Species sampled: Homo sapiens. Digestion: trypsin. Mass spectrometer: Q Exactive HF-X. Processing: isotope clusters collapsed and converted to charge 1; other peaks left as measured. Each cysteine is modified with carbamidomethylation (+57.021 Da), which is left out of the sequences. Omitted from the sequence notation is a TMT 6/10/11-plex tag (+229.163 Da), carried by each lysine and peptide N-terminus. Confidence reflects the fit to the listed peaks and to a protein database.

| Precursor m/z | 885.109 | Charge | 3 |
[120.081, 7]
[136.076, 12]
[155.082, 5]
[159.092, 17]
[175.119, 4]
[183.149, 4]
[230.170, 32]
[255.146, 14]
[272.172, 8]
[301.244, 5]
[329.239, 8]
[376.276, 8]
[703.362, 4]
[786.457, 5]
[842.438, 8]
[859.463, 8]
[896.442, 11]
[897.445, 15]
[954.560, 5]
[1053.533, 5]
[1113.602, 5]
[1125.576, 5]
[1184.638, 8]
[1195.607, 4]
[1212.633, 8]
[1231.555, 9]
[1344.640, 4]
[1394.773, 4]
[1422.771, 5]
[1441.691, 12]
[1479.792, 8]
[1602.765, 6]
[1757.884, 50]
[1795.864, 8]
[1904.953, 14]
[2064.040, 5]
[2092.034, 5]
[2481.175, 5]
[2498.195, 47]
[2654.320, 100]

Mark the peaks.
immonium F = 120.08 | immonium Y = 136.08 | internal PG = 155.08 | immonium W = 159.09 | y1 = 175.12 | tag ion = 230.17 | y2-NH3 = 255.15 | y2 = 272.17 | b4 = 703.36 | b5-NH3 = 842.44 | b5 = 859.46 | y6 = 896.44 | b8-NH3 = 1053.53 | a10 = 1184.64 | b10-NH3 = 1195.61 | b10 = 1212.63 | y9 = 1231.56 | y10 = 1344.64 | a12 = 1394.77 | b12 = 1422.77 | y11 = 1441.69 | b13 = 1479.79 | b15 = 1757.88 | b16 = 1904.95

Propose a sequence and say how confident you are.
* GTWERPGGAAPLGYDFWYQPR (0.99)

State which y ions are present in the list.
y1, y2, y6, y9, y10 and y11.

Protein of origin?
Methanethiol oxidase (SELENBP1, Q13228), residues 175 to 195.

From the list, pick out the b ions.
b4, b5, b10, b12, b13, b15 and b16.

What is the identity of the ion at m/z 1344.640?
The ion y10 accounts for m/z 1344.640: the last 10 residues (LGYDFWYQPR), charge 1+.